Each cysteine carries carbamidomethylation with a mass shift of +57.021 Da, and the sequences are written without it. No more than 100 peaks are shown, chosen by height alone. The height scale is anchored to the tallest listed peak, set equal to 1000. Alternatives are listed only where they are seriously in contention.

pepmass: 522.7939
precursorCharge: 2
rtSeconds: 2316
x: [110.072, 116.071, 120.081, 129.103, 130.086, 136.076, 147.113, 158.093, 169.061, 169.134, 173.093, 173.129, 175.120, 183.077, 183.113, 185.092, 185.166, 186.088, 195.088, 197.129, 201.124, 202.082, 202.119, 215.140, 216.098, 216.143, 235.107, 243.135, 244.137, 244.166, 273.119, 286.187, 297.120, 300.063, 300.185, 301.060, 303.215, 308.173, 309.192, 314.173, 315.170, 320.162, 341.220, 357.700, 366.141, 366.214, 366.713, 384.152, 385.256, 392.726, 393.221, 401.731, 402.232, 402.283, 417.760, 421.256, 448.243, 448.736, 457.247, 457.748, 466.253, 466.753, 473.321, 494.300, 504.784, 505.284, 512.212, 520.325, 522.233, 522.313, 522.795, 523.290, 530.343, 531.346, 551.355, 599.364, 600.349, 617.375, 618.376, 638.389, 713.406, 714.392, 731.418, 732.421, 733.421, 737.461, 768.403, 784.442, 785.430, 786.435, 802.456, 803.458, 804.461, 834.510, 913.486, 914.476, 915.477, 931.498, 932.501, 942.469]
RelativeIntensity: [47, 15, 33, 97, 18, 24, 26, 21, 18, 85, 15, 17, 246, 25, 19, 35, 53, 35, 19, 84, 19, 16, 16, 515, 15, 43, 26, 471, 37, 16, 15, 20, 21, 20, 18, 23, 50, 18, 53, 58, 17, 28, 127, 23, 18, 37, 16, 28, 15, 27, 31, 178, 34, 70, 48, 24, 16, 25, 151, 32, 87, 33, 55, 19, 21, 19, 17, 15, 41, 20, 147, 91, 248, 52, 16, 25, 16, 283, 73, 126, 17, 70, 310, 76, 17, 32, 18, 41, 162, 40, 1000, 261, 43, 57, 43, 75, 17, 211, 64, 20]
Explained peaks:
y1-NH3: 158.093
y1: 175.120
int. AN: 186.088
int. NS: 202.082
a2: 215.140
int. SGA: 216.098
a2 M+1: 216.143
b2: 243.135
b2 M+1: 244.137
int. ANS: 273.119
y2-NH3: 286.187
y6-H2O^2: 300.185
y2: 303.215
y6^2: 309.192
b3: 314.173
int. SGAV: 315.170
y7-NH3^2: 357.700
y7^2: 366.214
y7^2 M+1: 366.713
y3-NH3: 385.256
y8-H2O^2: 392.726
y8-NH3^2: 393.221
y8^2: 401.731
y8^2 M+1: 402.232
y3: 402.283
y9-H2O^2: 457.247
y9-H2O^2 M+1: 457.748
y9^2: 466.253
y9^2 M+1: 466.753
y4: 473.321
prec^2: 522.795
y5: 530.343
y5 M+1: 531.346
y6-H2O: 599.364
y6-NH3: 600.349
y6: 617.375
y6 M+1: 618.376
y7-H2O: 713.406
y7-NH3: 714.392
y7: 731.418
y7 M+1: 732.421
y7 M+2: 733.421
y8-H2O: 784.442
y8-NH3: 785.430
y8-NH3 M+1: 786.435
y8: 802.456
y8 M+1: 803.458
y8 M+2: 804.461
y9-H2O: 913.486
y9-NH3: 914.476
y9-NH3 M+1: 915.477
y9: 931.498
y9 M+1: 932.501
Hits:
- IEANSGAVKR [99%]
Modifications: none | Elemental formula: C43H77N15O15 | Theoretical neutral mass: 1043.5724 Da | Precursor mass error: +0.9 ppm | From protein: RuvB-like 1 (RUVBL1, Q9Y265) | Location: 193-202 | Species: Homo sapiens | Precursor neutral mass: 1043.573 Da | Order not shown by the fragments: none

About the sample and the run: Taxonomy: Homo sapiens. Fragmentation: HCD.